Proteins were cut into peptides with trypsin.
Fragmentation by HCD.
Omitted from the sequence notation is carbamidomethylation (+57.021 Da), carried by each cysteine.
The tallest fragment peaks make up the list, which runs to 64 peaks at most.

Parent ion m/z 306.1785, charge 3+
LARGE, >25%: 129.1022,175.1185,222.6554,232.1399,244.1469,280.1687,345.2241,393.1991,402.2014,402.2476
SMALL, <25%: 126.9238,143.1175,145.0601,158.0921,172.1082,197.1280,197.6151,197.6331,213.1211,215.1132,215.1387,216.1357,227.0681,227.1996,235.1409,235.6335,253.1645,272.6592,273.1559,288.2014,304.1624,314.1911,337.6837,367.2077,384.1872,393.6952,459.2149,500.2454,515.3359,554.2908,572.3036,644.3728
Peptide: GSKELGIGR
Confidence in the match: 0.99
PTMs: none
Formula: C38H69N13O13
Theoretical neutral mass: 915.5138 Da
Bond coverage: 7 of 8
Neutral mass: 915.514 Da
Stretches of unproven order: G1-S2
Annotated peaks:
b2	145.0601
y1-NH3	158.0921
y1	175.1185
y2-NH3	215.1132
int SK	216.1357
y2	232.1399
b3	273.1559
y3	345.2241
b4-H2O	384.1872
b4	402.2014
y4	402.2476
y5	515.3359
b6-H2O	554.2908
b6	572.3036
y6	644.3728